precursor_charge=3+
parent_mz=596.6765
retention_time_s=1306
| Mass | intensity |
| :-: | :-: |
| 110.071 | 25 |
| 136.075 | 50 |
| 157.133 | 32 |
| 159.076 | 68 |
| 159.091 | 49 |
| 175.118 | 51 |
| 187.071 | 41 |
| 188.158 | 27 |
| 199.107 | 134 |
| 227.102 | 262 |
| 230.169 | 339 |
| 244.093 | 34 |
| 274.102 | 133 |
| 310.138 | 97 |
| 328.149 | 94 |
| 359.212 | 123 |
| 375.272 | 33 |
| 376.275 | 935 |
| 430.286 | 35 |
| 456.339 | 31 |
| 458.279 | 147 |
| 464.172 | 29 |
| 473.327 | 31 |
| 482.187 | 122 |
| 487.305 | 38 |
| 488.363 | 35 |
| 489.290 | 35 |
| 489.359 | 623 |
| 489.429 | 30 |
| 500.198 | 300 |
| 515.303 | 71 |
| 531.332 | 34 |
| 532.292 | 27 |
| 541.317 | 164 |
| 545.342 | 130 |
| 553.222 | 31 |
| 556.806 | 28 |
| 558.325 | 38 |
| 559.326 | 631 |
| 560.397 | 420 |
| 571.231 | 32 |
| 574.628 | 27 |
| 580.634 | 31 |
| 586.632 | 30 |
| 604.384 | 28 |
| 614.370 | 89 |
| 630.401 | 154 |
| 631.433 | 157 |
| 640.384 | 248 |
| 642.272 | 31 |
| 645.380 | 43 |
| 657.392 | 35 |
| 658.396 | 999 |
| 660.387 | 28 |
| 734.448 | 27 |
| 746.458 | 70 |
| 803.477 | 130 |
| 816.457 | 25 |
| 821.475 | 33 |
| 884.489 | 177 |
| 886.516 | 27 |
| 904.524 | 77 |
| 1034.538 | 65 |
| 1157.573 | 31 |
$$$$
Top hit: [TMT6plex]-EVTVPETGDAAIK[TMT6plex] (prob. 99%)
Modified residues: a TMT 6/10/11-plex tag on the N-terminus and a TMT 6/10/11-plex tag on K13
Formula: C73[13C]8H136N16[15N]2O26
Precursor error: -0.3 ppm
Cleavages seen: 11 of 12
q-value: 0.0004
Protein's organism: Gallus gallus
Stretches of unproven order: P5-E6
Peak identities:
mz,ion
159.076,internal TG
187.071,internal DA
199.107,internal PE-CO
227.102,internal PE
230.169,intact tag
244.093,internal GDA
274.102,internal TGD
310.138,internal PET-H2O
328.149,internal PET
359.212,b1
376.275,y1
430.286,a2
458.279,b2
489.359,y2
500.198,internal PETGD
531.332,a3
541.317,b3-H2O
556.806,y9-H2O^2+
559.326,b3
560.397,y3
571.231,internal PETGDA
630.401,a4
631.433,y4
640.384,b4-H2O
658.396,b4
746.458,y5
803.477,y6
884.489,b6
886.516,y7-H2O
904.524,y7

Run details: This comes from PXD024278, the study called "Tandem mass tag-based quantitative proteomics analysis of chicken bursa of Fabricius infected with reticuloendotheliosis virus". Organism: Gallus gallus. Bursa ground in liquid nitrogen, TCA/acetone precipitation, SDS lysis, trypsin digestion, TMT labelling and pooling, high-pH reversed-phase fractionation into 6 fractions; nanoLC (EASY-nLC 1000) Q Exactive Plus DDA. The protein sample was treated with trypsin for digestion. The measurements used Q Exactive Plus as the mass spectrometer and HCD for fragmentation.